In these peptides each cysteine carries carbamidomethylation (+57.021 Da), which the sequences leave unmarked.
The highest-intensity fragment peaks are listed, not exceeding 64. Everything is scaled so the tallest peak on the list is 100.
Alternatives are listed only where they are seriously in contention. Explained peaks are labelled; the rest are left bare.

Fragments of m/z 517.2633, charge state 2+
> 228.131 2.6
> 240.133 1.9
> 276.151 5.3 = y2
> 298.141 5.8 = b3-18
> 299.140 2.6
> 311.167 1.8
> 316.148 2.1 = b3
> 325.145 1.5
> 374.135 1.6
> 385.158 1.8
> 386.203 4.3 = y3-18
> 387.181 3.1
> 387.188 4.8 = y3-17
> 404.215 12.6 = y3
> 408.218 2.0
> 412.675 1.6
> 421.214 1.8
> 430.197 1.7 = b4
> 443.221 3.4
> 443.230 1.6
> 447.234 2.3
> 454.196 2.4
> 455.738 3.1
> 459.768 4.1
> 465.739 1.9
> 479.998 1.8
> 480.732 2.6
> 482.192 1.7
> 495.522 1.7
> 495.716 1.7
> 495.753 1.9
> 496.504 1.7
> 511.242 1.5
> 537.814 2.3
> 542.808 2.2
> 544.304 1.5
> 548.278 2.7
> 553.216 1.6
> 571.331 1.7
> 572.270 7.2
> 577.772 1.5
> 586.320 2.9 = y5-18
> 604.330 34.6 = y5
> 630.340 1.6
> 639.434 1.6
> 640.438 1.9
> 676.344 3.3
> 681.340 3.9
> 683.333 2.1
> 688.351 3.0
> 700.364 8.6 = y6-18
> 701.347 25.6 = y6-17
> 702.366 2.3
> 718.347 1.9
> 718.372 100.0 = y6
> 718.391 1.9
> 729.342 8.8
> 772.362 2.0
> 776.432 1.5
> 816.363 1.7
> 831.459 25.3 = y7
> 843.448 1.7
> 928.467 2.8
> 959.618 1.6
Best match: DSINSLQEK (0.99)
Formula: C42H72N12O18
Backbone bonds with an ion: 5 of 8
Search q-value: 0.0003
Protein: Ribophorin 1 superfamily protein (NEF87_004444, A0ABY6HXA6)
Residues: 566-574
Species: Candidatus Lokiarchaeum
Precursor neutral mass: 1032.512 Da

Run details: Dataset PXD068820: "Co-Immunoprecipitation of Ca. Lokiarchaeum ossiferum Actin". Derived from Candidatus Lokiarchaeum ossiferum. Sample conditions: material: formaldehyde-crosslinked cell lysate; treatment: anti-Lokiactin antibody pull-down; extract: immunoprecipitation, on-bead digest. Digested with trypsin. The measurements were made on timsTOF HT.